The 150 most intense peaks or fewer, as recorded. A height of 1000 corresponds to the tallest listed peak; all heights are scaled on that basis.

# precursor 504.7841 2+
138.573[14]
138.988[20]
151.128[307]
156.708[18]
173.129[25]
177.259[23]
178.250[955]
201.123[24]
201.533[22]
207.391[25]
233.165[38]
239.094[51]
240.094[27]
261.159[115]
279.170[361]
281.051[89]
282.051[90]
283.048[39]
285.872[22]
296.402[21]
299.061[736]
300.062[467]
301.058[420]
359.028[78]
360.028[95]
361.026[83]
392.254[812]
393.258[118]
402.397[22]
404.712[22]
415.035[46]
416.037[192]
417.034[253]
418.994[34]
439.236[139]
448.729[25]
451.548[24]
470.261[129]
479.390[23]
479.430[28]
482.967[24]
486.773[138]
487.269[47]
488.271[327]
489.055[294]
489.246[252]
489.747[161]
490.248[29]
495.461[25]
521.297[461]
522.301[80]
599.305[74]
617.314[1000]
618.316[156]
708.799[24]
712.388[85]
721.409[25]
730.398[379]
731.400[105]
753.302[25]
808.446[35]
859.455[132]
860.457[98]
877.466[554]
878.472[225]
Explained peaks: b6 (617.314); y3 (392.254); b8 (877.466); y4 (521.297); b7 (730.398); y2 (279.170); b5 (488.271); b8 13C (878.472); b6 13C (618.316); b8-H2O (859.455); b5-H2O (470.261); y3 13C (393.258); y2-H2O (261.159); b7 13C (731.400); b8-H2O 13C (860.457); b7-H2O (712.388); y4 13C (522.301); b6-H2O (599.305); y7 (808.446); a2 (173.129); y6 (721.409); b2 (201.123)
Best candidate: SLSSLELFL (almost certain, 99%)
Formula: C47H77N9O15 | Calculated monoisotopic mass: 1007.5539 Da | Bond coverage: 6 of 8 | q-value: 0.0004 | From protein: Coiled-coil domain-containing protein 91 (CCDC91, Q7Z6B0) | Organism: Homo sapiens | Order not shown by the fragments: S1-L2, S4-L5

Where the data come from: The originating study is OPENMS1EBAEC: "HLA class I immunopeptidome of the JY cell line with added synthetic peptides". Sample: Homo sapiens. Conditions of this sample: strain: JY cell line. The peptides were not produced by a protease digestion step. Acquired with CID fragmentation.